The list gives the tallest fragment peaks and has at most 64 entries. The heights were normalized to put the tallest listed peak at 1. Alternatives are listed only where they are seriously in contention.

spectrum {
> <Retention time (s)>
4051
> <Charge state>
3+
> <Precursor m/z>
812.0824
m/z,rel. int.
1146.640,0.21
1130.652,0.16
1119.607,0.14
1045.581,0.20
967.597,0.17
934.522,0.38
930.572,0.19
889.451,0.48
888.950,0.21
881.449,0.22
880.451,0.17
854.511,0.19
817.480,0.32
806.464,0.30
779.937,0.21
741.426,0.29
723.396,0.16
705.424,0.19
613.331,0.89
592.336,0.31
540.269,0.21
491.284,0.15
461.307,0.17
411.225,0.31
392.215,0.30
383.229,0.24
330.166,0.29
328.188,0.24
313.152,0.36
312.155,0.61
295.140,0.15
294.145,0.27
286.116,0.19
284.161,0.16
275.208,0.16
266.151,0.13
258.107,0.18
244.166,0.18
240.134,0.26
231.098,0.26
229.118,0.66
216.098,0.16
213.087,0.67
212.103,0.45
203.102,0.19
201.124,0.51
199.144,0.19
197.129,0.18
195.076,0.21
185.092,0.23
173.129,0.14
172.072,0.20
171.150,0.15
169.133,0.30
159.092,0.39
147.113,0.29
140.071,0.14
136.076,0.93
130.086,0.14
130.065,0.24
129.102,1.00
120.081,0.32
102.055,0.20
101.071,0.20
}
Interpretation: ETVVEVPNTTW[Dioxidation]TDIGGLESVKK - 35%; alternatively something unlisted - 65%
Observed mass: 2433.225 Da
Peak annotations: a1 102.055 | y1-H2O 129.102 | y1-NH3 130.086 | y1 147.113 | W immonium 159.092 | a2 203.102 | b2-H2O 213.087 | b2 231.098 | y2 275.208 | PNT-H2O internal 295.140 | b3-H2O 312.155 | PNT internal 313.152 | VVE internal 328.188 | b3 330.166 | b4-H2O 411.225 | y4 461.307 | b5-H2O 540.269 | y8 817.480 | y16-H2O^2 880.451 | y16^2 889.451 | y9 930.572 | y10 1045.581 | y11 1146.640

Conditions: Taxon: Drosophila melanogaster. Digestion was done with trypsin. Setup: Q Exactive, HCD.